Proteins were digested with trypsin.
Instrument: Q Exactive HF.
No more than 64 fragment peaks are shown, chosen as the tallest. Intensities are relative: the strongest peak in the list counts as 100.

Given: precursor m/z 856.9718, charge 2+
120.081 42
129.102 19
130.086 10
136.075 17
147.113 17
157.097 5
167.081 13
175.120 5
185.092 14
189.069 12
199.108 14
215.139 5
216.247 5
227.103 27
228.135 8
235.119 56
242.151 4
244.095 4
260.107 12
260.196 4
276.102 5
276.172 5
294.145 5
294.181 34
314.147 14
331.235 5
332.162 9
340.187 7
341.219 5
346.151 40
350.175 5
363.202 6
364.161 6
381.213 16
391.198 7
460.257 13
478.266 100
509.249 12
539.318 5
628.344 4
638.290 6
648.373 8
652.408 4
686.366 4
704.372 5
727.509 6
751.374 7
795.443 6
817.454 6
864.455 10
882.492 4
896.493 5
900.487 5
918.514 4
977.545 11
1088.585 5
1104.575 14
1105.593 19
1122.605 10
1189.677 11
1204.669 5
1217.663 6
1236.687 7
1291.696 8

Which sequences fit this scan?
HPEIGGLLTFGIPSFK - very high

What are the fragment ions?
147.113	y1+
294.181	y2+
381.213	y3+
478.266	y4+
648.373	y6+
795.443	y7+
896.493	y8+
1236.687	y12+
235.119	b2+
364.161	b3+
704.372	b7+
817.454	b8+
918.514	b9+
1122.605	b11+
129.102	y1-H2O+
130.086	y1-NH3+
276.172	y2-H2O+
363.202	y3-H2O+
460.257	y4-H2O+
346.151	b3-H2O+
686.366	b7-H2O+
900.487	b9-H2O+
1104.575	b11-H2O+
1217.663	b12-H2O+
157.097	int. PS-CO
167.081	int. PS-H2O
185.092	int. PS
199.108	int. PE-CO
215.139	int. LT
227.103	int. PE
228.135	int. IGG
314.147	int. PSF-H2O
332.162	int. PSF
340.187	int. PEI
341.219	int. IGGL
120.081	imm F
Looks chimeric with: MGAYSVQLLLEGYGGR/2 at m/z 857.43, with y1+ 175.120, b2+ 189.069, b3+ 260.107, y5+ 509.249, y6+ 638.290, y7+ 751.374, y8+ 864.455, y9+ 977.545, y10+ 1105.593, y11+ 1204.669, y12+ 1291.696